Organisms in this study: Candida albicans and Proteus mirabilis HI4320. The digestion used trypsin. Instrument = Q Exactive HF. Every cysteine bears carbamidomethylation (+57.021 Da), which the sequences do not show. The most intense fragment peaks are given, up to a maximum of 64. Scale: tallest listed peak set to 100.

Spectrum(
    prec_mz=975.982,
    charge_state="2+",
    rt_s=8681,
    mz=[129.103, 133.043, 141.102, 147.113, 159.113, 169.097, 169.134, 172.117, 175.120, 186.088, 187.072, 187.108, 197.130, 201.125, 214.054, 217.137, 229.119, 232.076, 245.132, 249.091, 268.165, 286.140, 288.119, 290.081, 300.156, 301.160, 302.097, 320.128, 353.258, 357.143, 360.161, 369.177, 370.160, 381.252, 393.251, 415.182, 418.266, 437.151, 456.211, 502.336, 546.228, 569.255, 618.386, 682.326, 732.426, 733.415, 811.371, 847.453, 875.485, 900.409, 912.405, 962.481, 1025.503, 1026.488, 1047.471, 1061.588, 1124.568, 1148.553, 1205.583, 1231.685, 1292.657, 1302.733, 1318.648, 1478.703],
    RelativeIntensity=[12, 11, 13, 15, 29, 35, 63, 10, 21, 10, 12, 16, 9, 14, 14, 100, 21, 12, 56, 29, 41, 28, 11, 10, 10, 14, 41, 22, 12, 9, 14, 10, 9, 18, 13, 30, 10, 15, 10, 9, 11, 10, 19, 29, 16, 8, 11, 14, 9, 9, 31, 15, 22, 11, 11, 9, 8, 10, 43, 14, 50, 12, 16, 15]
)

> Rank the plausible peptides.
IMLDGEPAVITECEFVK (near certain, 99%)

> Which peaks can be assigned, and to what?
- 217.137: a2
- 245.132: b2
- 1292.657: y11
- 302.097: internal DGE
- 268.165: internal PAV
- 912.405: y7
- 415.182: internal LDGE
- 682.326: y5
- 286.140: internal LDG
- 1025.503: y8
- 381.252: internal PAVI
- 437.151: internal CEF
- 147.113: y1
- 360.161: internal MLD
- 393.251: y3
- 129.103: y1-H2O
- 133.043: Imm-C(cam)
- 811.371: y6
- 1124.568: y9